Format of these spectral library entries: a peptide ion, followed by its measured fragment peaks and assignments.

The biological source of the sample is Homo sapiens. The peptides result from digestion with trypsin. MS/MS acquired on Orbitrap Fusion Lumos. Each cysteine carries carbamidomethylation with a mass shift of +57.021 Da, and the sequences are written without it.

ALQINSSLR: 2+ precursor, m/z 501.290
{110.071, 60},
{111.044, 47},
{117.325, 33},
{120.080, 250},
{122.014, 38},
{127.087, 45},
{129.102, 90},
{133.085, 631},
{136.063, 38},
{136.076, 66},
{139.849, 49},
{146.527, 46},
{175.118, 89} <y(1)>,
{177.111, 166},
{200.138, 53} <int IN-CO>,
{219.149, 150},
{228.132, 68} <int IN>,
{233.044, 48},
{235.189, 158},
{249.204, 155},
{262.149, 183},
{266.149, 78},
{284.158, 79},
{287.152, 76},
{294.145, 95},
{301.157, 51},
{312.157, 80},
{330.129, 203},
{354.691, 60},
{358.208, 71} <y(3)-NH3>,
{375.235, 125} <y(3)>,
{397.242, 69},
{401.172, 60},
{439.042, 96},
{462.267, 750} <y(4)>,
{558.297, 73} <y(5)-H2O>,
{559.287, 292} <y(5)-NH3>,
{576.310, 999} <y(5)>,
{671.394, 58},
{672.373, 93} <y(6)-NH3>,
{689.395, 454} <y(6)>,
{719.028, 53},
{754.394, 290}
How sure: confident

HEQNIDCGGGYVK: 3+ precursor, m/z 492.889
{110.071, 87} <immonium H>,
{113.071, 75},
{120.080, 78},
{124.536, 28},
{129.066, 38},
{129.102, 228} <y(1)-H2O>,
{130.086, 69} <y(1)-NH3>,
{131.081, 176},
{133.043, 62} <immonium C(cam)>,
{136.075, 153} <immonium Y>,
{141.066, 58},
{147.112, 141} <y(1)>,
{159.076, 170},
{159.090, 38},
{160.042, 32},
{167.093, 40},
{175.119, 50},
{178.053, 297},
{180.498, 36},
{183.150, 53},
{185.164, 85},
{198.087, 69} <b(3) 2+>,
{201.123, 103},
{210.025, 976},
{212.021, 74},
{216.098, 42},
{245.411, 36},
{253.789, 39},
{267.114, 118},
{271.621, 38},
{280.627, 47},
{289.140, 60},
{388.199, 42},
{389.252, 82},
{390.516, 46},
{420.998, 72},
{421.991, 89},
{422.991, 252},
{475.006, 131},
{481.913, 49},
{484.265, 86},
{502.334, 82},
{509.210, 361} <b(4)>,
{509.287, 61},
{524.292, 49},
{580.308, 149} <y(6)>,
{587.305, 104},
{740.342, 133} <y(7)>,
{741.328, 50},
{756.460, 93},
{813.464, 77},
{855.365, 112} <y(8)>,
{960.549, 46},
{1104.586, 238},
{1191.597, 67},
{1191.620, 499},
{1262.655, 161},
{1319.678, 999},
{1459.739, 211}
How sure: confident